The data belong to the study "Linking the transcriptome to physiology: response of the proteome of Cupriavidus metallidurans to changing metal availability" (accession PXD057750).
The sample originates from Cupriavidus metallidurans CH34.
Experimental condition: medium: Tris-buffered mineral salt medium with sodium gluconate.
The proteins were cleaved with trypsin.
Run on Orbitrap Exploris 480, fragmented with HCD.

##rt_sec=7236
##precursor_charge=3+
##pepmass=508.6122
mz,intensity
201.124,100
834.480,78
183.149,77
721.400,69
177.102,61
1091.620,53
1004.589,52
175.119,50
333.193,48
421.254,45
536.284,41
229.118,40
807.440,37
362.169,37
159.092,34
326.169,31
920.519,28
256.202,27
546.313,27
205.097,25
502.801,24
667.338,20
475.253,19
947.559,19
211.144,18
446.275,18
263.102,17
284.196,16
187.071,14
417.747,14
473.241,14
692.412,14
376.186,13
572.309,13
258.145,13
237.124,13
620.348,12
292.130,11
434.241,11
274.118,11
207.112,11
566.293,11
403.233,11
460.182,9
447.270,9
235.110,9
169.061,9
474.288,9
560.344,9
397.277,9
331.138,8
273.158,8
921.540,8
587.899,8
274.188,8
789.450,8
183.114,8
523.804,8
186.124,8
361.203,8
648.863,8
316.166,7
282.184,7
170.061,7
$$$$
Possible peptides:
1) VEGFSGLLK(cam)DFVR (prob. 90%)
Modified residues: carbamidomethylation on K9; Molecular formula: C70H110N18O20; Monoisotopic mass: 1522.8144 Da; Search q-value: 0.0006; Protein match: Phosphopantetheine adenylyltransferase (coaD, Q1LRQ5)
Annotation:
- 169.06: int. EG-H2O
- 175.12: y1
- 177.10: int. GF-CO
- 187.07: int. EG
- 201.12: a2
- 205.10: int. GF
- 207.11: int. FS-CO
- 229.12: b2
- 235.11: int. FS
- 258.15: a3
- 263.10: int. DF
- 274.12: int. GFS-H2O
- 274.19: y2
- 284.20: int. GLL
- 292.13: int. GFS
- 361.20: y5(2+)
- 362.17: int. DFV
- 417.75: y6(2+)
- 421.25: y3
- 474.29: y7(2+)
- 502.80: y8(2+)
- 536.28: y4
- 546.31: y9(2+)
- 721.40: y5
- 834.48: y6
- 947.56: y7
- 1004.59: y8
- 1091.62: y9